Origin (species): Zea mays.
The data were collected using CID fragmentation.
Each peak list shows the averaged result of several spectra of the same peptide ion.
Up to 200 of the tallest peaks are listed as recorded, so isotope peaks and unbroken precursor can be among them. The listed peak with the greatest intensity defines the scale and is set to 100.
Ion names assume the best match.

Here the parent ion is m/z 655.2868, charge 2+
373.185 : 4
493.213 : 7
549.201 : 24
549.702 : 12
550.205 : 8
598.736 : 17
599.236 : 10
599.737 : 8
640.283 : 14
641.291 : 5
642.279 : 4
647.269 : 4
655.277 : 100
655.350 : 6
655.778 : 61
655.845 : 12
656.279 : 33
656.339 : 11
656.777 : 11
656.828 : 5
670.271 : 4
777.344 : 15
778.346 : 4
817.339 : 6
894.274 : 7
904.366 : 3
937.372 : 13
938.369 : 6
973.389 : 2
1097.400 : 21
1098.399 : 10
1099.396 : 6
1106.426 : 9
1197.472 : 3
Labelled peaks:
493.213: y5
640.283: y6 +F
777.344: y7 +H
937.372: y8 +C[+57.0215]
1097.400: y9 +C[+57.0215]
549.201: y9++
598.736: y10++ +V
373.185: b3 +IVC[+57.0215]
670.271: b5 +C[+57.0215]H
817.339: b6 +F
904.366: b7 +S
1106.426: b9 +SD
973.389: b8-H2O
642.279: a5
655.277: parent++
549.702: y9++ isotope
550.205: y9++ 2nd isotope
599.236: y10++ isotope
599.737: y10++ 2nd isotope
641.291: y6 isotope
655.778: parent++ isotope
656.279: parent++ 2nd isotope
656.777: parent++ 3rd isotope
778.346: y7 isotope
938.369: y8 isotope
1098.399: y9 isotope
1099.396: y9 2nd isotope
ID: IVC[+57.0215]C[+57.0215]HFSSDGK
Match confidence: confident
Not ruled out: none found
Modifications: carbamidomethylation on C3 and carbamidomethylation on C4; Bonds covered: 8 of 10